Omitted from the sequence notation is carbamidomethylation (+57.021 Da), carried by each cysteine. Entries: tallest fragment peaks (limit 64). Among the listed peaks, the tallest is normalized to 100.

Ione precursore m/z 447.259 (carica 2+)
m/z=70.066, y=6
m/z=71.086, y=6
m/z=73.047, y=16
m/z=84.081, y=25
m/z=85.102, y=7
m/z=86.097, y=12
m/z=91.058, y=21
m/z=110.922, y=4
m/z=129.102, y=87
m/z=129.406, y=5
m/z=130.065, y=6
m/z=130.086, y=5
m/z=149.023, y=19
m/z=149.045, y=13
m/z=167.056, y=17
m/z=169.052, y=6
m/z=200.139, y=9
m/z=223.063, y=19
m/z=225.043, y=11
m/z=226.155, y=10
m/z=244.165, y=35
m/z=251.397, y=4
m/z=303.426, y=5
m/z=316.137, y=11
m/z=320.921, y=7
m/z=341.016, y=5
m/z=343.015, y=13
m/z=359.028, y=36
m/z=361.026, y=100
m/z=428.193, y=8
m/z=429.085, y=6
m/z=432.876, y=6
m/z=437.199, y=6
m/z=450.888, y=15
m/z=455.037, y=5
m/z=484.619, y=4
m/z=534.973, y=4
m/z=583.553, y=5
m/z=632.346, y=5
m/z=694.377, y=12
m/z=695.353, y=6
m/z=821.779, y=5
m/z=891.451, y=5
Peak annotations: 244.165 y(2) | 694.377 y(6) | 200.139 b(2) | 129.102 y(1)-H2O | 130.086 y(1)-NH3 | 226.155 y(2)-H2O | 632.346 b(6)-H2O | 70.066 imm(P) | 84.081 imm(K-NH3)
Call: AKTYSVPK - high
Modified residues: none; Molecular formula: C41H68N10O12; Monoisotopic mass: 892.5018 Da; Matched intensity: 32%

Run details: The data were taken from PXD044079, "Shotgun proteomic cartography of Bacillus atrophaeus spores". The material is from Bacillus atrophaeus ATCC 9372. Sample conditions: strain: ATCC 9372; material: spores; extract: SDS-PAGE single band, trypsin digest. The peptides result from digestion with trypsin. Spectra from Q Exactive HF.